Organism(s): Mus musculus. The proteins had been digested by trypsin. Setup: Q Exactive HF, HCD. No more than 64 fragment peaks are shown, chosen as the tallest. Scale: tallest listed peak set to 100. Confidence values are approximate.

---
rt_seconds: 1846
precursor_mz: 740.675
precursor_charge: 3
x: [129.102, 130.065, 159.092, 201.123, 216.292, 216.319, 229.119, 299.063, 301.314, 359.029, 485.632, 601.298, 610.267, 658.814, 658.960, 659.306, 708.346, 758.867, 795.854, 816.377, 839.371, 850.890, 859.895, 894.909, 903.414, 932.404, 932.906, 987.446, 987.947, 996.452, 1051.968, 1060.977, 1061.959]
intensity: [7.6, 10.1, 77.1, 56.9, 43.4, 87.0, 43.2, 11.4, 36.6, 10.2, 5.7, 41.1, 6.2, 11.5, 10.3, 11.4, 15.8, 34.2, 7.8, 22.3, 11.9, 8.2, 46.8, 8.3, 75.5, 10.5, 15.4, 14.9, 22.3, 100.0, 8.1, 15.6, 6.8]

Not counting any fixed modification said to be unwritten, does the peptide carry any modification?
No modifications to list.

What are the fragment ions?
y_10^2	601.30
y_11^2	658.81
y_12^2	708.35
y_13^2	758.87
y_14^2	816.38
y_15^2	859.90
y_16^2	903.41
y_17^2	996.45
y_18^2	1060.98
b_2	229.12
y_1-18	129.10
y_15-18^2	850.89
y_16-17^2	894.91
y_17-18^2	987.45
y_17-17^2	987.95
y_18-18^2	1051.97
a_2	201.12
imm(W)	159.09

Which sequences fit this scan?
VEWSSDTVDNEHMGRRSSK
Match probability: 99%
Alternatives: none

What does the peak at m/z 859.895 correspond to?
mz=859.895; ion=y_15^2; description=the last 15 residues (SDTVDNEHMGRRSSK), charge 2+

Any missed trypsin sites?
Missed sites: 2, after R15 and R16.

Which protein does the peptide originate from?
E3 ubiquitin-protein ligase PPP1R11 (Ppp1r11, Q8K1L5), residues 46 to 64.